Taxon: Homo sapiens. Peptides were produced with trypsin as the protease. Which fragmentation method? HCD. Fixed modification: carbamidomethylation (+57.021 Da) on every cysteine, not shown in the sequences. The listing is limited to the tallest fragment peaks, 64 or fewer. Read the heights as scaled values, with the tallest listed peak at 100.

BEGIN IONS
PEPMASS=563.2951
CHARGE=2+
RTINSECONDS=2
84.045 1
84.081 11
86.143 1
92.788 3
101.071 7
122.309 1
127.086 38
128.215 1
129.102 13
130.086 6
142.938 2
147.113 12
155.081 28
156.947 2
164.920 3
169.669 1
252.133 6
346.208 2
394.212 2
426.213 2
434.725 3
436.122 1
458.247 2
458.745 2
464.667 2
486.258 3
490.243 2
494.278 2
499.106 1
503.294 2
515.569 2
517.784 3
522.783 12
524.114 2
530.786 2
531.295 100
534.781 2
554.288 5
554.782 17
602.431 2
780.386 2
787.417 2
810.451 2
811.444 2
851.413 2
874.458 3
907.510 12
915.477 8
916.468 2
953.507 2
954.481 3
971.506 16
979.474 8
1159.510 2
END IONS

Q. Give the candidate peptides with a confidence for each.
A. GPPPR[Methyl]GGM[Oxidation]AQK
Probability correct: 99%
Alternative assignments: none found

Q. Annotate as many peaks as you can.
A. 84.045 Imm-Q-NH3, 84.081 Imm-K-NH3, 101.071 Imm-Q, 127.086 a2, 129.102 y1-H2O, 130.086 y1-NH3, 147.113 y1, 155.081 b2, 252.133 b3, 346.208 y3, 426.213 b9^2, 486.258 y9^2, 490.243 b10^2, 531.295 precursor-CH4SO^2, 534.781 y10^2, 554.288 precursor-H2O^2, 554.782 precursor-NH3^2, 780.386 b8, 787.417 b9-CH4SO, 851.413 b9, 874.458 y8, 907.510 y9-CH4SO, 915.477 b10-CH4SO, 954.481 y9-NH3, 971.506 y9, 979.474 b10